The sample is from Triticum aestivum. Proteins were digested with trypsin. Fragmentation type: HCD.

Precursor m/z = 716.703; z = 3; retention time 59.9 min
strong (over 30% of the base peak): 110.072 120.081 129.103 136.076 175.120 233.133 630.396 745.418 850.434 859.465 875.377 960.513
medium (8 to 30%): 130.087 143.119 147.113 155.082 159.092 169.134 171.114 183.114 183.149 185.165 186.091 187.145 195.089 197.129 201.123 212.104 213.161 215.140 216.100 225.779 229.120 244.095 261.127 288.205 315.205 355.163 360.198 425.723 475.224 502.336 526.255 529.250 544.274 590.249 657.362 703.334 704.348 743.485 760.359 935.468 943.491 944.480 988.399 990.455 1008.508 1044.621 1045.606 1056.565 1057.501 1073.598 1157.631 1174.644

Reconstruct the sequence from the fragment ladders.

Precursor neutral mass is 2147.087 Da (m/z 716.703, charge state 3+).

Starting from water plus a proton (19.018), the y series reads from the C-terminus:
y1 175.120: +156.102 = R
y2 288.205: +113.085 = L/I
y4 502.336: +214.131 = possibly L/I + T
y(n) 630.396: +128.060 = possibly Q, or A + G
y(n) 745.418: +115.022 = D
y(n) 859.465: +114.047 = N
y(n) 960.513: +101.048 = T
y(n) 1073.598: +113.085 = L/I
y(n) 1174.644: +101.046 = T
The gap from the last y ion to the whole peptide (MH+) is 973.45, which corresponds to an unread stretch

b ions in order from the N-terminus, measured from a proton (1.007):
b2 261.127: +260.120 = possibly L/I + M(+15.99), or P + Y
b3 360.198: +99.071 = V
b4 475.224: +115.026 = D
b5 590.249: +115.025 = D
b6 703.334: +113.085 = L/I
b7 760.359: +57.025 = G
b8 875.377: +115.018 = D

Joining the ladders at b 875.377 and y 1174.644: 99.08 = V

These singly charged ions give only part of the sequence: <gap 260.120>VDDLGDVTLTND<gap 128.060><gap 214.131>LR. Mass does not tell L from I, so L stands for either.

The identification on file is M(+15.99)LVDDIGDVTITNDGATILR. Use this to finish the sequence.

260.120 Da is M(+15.99)L, whose residues add up to 260.119.
128.060 Da is GA, whose residues add up to 128.059.
214.131 Da is TI, whose residues add up to 214.132.
The peptide's calculated mass is 2147.078 Da.

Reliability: 99%
Peak labels: y9+ (960.51), y6+ (630.40), y8+ (859.47), y1+ (175.12), b8+ (875.38), a2+ (233.13), y7+ (745.42), b2+ (261.13), b5+ (590.25), b3+ (360.20), int. LV-CO (185.17), y10+ (1073.60), int. TI (215.14), int. TI-CO (187.15), int. VT (201.12), y11+ (1174.64), y9-NH3+ (943.49), b2-CH4SO+ (197.13), b6+ (703.33), y4+ (502.34), y2+ (288.21), int. DI (229.12), b7+ (760.36), int. VT-H2O (183.11), int. IG-CO (143.12), b10-H2O+ (1057.50), int. TN (216.10), y11-NH3+ (1157.63), y18++ (944.48), int. LV (213.16), y10-NH3+ (1056.57), b4+ (475.22), int. IG (171.11), b5-CH4SO+ (526.26), int. DGA (244.10)